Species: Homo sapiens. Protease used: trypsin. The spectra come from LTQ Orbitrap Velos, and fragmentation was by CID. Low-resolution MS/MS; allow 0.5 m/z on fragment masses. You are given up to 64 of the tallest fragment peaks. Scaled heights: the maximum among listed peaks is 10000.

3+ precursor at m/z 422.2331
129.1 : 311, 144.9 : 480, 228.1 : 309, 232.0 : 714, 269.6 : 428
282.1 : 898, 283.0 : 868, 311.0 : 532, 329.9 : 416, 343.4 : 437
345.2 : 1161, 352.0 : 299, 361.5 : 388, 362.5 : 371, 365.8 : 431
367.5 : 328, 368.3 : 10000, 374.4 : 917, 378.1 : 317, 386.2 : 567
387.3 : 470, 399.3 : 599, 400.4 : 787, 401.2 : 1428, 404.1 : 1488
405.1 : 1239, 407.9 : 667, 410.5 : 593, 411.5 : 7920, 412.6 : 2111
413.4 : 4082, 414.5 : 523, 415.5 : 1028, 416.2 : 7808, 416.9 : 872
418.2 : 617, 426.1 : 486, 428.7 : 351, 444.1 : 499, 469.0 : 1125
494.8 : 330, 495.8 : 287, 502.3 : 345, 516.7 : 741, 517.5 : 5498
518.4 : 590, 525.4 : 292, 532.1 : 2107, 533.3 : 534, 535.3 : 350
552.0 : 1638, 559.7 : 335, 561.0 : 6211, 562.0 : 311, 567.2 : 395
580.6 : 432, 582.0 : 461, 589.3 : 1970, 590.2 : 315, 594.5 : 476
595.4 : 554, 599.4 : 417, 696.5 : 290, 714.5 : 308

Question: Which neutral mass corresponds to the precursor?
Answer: That works out to 1263.677 Da: (m/z − 1.00728) × 3.

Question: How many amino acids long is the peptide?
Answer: 13 amino acid residues.

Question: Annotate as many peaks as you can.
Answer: 144.9 (b2) | 232.0 (b3) | 374.4 (y11^3+) | 404.1 (b9-H2O^2+) | 411.5 (y8^2+) | 413.4 (b9^2+) | 444.1 (b5) | 469.0 (y9^2+) | 517.5 (y10^2+) | 552.0 (y11-H2O^2+) | 561.0 (y11^2+) | 589.3 (y12^2+)

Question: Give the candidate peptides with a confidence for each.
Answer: SGSPDVKGPPPVK
Reliability: high, 99%